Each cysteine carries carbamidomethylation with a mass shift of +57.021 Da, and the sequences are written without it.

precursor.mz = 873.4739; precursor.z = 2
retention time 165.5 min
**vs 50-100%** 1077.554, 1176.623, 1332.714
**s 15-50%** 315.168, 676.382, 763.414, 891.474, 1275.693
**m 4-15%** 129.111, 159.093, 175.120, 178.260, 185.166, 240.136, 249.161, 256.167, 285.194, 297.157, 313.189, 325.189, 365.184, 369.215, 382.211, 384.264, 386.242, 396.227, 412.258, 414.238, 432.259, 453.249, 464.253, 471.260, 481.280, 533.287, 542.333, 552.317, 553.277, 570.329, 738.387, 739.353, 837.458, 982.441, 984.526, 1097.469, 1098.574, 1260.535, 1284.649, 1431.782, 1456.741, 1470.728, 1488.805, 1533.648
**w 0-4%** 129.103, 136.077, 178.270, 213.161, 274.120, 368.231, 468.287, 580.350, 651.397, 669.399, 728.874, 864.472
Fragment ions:
- W immonium, 159.09
- y1, 175.12
- b3-H2O, 240.14
- internal-VGV, 256.17
- b4-H2O, 297.16
- internal-VGVG, 313.19
- b4, 315.17
- a5, 386.24
- b5-H2O, 396.23
- b5, 414.24
- y4, 432.26
- b6-H2O, 453.25
- b6, 471.26
- a7, 542.33
- b7-H2O, 552.32
- b7, 570.33
- b8, 669.40
- y6, 676.38
- y7, 763.41
- precursor-H2O++, 864.47
- y8, 891.47
- y9, 1077.55
- y10, 1176.62
- y11, 1275.69
- y12, 1332.71
- y13, 1431.78
- y14, 1488.81
Peptide call: ASVGVGVVWQSPFGSLR - high, 99%
Mods: none
Intensity explained: 71%
Cleavages seen: 11 of 16
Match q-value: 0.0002
Precursor neutral mass: 1744.933 Da

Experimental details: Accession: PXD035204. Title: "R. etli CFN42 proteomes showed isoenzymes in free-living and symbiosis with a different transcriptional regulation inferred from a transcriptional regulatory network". The sample derives from Rhizobium etli CFN 42. Conditions of this sample: strain: CFN42; material: bacteroids from root nodules; setting: symbiosis with Phaseolus vulgaris; time: 18 days post-inoculation. Digestion enzyme: trypsin. Instrument used: LTQ. Fragmentation used: HCD.